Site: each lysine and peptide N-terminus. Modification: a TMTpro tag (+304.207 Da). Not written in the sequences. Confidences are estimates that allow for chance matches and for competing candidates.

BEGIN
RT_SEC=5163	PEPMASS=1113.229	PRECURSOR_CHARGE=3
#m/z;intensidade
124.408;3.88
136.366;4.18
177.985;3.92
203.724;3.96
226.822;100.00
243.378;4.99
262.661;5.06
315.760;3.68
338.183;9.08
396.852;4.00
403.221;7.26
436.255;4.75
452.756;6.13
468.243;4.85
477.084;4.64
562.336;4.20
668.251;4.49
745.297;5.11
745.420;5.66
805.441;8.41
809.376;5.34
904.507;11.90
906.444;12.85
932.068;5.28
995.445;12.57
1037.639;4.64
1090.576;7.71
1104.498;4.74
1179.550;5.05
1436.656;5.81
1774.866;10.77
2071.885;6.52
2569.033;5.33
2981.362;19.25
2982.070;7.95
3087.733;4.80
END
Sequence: VSEQGVGELTASTPLQEQAIADALDGDYR
Estimated probability: 90%
Molecular formula: C136[13C]7H230N36[15N]2O53
Theoretical neutral mass: 3336.6646 Da
Share of listed intensity explained: 25%
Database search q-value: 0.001
Observed mass: 3336.665 Da
Order not shown by the fragments: V1-G5, G7-E8, L9-T13, P14-Q16, E17-Q18, A19-I20, A21-D22, A23-D27, Y28-R29
Peak labels: y2 = 338.18; internal PLQE = 468.24; b5 = 805.44; y7 = 809.38; b6 = 904.51; y9 = 995.45; b8 = 1090.58; y11 = 1179.55; y13 = 1436.66; y16 = 1774.87

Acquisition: The enzyme used for digestion was trypsin. For these measurements the instrument was Orbitrap Fusion Lumos.